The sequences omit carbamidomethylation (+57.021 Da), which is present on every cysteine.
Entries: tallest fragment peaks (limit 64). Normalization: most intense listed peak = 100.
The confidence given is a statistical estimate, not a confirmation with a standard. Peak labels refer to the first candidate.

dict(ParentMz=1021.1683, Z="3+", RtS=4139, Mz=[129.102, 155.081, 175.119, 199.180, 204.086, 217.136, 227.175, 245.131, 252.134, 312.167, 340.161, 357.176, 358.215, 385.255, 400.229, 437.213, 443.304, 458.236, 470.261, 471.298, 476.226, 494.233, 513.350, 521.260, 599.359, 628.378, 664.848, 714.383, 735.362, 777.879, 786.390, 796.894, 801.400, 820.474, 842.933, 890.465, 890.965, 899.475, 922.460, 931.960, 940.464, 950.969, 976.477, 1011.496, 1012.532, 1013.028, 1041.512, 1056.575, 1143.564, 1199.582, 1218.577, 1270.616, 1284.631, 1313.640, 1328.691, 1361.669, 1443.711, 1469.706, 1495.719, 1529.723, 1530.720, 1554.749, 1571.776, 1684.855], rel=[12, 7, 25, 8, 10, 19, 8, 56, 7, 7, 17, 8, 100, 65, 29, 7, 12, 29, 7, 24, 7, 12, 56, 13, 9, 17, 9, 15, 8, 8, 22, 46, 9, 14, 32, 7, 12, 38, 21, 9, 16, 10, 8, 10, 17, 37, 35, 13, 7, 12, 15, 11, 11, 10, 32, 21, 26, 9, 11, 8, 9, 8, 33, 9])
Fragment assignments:
175.119	y1
458.236	y4
1041.512	y10
521.260	y10++
1199.582	y12
1270.616	y13
1495.719	y16
796.894	y17++
922.460	y20++
950.969	y21++
1284.631	y29++
1361.669	y31++
340.161	b5
437.213	b6
494.233	b7
1218.577	b16
1469.706	b19
735.362	b19++
931.960	b24++
476.226	b7-H2O
312.167	a5
252.134	internal GPP
Putative IDs:
1. GGAGPPGPEGGKGAAGPPGPPGAAGTPGLQGMPGER, probable, 90%
Modified residues: none
Intensity explained: 29%
Bond coverage: 12 of 35
Precursor neutral mass: 3060.483 Da

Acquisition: Material from Homo sapiens was analysed. Recorded for this sample: method: strong cation exchange fractionation; extract: strong cation exchange peptide fraction; fraction: SCX fraction 5. Cleavage enzyme: trypsin. MS2 fragmentation method: HCD.